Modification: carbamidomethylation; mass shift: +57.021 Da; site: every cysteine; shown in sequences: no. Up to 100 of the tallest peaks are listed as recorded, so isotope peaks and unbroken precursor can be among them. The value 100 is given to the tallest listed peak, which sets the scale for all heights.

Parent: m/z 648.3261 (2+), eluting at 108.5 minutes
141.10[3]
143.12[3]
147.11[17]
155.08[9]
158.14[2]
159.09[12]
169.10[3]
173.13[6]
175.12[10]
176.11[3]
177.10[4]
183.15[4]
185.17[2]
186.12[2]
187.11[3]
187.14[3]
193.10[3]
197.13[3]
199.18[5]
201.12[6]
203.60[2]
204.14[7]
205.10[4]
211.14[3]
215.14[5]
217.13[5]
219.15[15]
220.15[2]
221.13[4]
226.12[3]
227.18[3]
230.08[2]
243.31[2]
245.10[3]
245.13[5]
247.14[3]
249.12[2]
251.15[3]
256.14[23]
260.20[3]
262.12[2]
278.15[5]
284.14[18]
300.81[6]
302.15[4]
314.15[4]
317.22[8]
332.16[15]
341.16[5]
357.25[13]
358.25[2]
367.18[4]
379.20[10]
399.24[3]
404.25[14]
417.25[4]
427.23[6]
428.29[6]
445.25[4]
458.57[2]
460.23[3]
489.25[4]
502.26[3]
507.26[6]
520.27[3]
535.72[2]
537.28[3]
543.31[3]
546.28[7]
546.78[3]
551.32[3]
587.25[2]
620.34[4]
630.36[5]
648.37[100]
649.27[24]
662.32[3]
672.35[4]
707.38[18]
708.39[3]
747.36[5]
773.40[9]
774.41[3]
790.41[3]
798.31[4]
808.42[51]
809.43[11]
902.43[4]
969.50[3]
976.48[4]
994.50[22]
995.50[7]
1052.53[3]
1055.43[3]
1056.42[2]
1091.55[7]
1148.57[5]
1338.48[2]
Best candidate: FGPWTSLQTMK (prob. 0.99)
Molecular formula: C60H90N14O16S; Calculated monoisotopic mass: 1294.6380 Da; Mass error: -0.3 ppm; Source protein: S-methylmethionine--homocysteine S-methyltransferase BHMT2 (Bhmt2, Q68FT5); Taxon: Rattus norvegicus
Identified fragments:
y1 147.11
imm W 159.09
a2 177.10
b2 205.10
y2 278.15
b3-H2O 284.14
b3 302.15
internal GPW 341.16
y3 379.20
y4-H2O 489.25
y4 507.26
y9-H2O^2+ 537.28
y9^2+ 546.28
y9^2+ isotope 546.78
y5 620.34
y6 707.38
y7-H2O 790.41
y7 808.42
y7 isotope 809.43
y8-H2O 976.48
y8 994.50
y8 isotope 995.50
y9 1091.55
y10 1148.57

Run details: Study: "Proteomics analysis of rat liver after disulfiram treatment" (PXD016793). The sample was taken from Rattus norvegicus. Conditions of this sample: strain: Sprague-Dawley; material: liver; treatment: disulfiram; dose: 100 mg/kg body weight; medium: standard diet; time: 12 weeks. Peptides were produced with trypsin as the protease. Acquired on Q Exactive with HCD.